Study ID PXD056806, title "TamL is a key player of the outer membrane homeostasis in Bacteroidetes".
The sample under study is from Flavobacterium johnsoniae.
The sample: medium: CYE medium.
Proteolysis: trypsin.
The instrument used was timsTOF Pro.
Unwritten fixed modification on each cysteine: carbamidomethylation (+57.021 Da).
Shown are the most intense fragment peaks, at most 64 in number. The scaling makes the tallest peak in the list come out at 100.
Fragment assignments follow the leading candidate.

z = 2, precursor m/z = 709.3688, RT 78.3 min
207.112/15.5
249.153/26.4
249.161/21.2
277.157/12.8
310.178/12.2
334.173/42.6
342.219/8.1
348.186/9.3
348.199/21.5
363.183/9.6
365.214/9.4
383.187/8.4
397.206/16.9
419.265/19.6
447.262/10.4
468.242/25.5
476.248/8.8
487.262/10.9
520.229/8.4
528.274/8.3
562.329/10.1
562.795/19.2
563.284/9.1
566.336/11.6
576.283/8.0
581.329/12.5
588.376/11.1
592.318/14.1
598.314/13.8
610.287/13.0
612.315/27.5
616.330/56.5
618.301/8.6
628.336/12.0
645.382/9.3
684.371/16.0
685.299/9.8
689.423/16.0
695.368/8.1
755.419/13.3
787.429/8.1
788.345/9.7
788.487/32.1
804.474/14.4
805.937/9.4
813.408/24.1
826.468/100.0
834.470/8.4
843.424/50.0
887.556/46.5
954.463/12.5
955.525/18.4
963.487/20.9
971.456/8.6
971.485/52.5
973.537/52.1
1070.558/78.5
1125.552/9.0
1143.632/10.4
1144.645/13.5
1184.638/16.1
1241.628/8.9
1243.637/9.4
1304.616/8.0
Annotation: {"310.18": "y(2)", "397.21": "y(3)", "468.24": "y(4)", "581.33": "y(5)", "843.42": "y(7)", "971.49": "y(8)", "1070.56": "y(9)", "592.32": "y(10)^2", "348.19": "b(3)", "447.26": "b(4)", "954.46": "y(8)-NH3", "207.11": "a(2)", "419.27": "a(4)"}
Candidate: SFLVQDFLASYK
Confidence: secure
Formula: C68H100N14O19; Calculated monoisotopic mass: 1416.7289 Da; Backbone bonds with an ion: 8 of 11; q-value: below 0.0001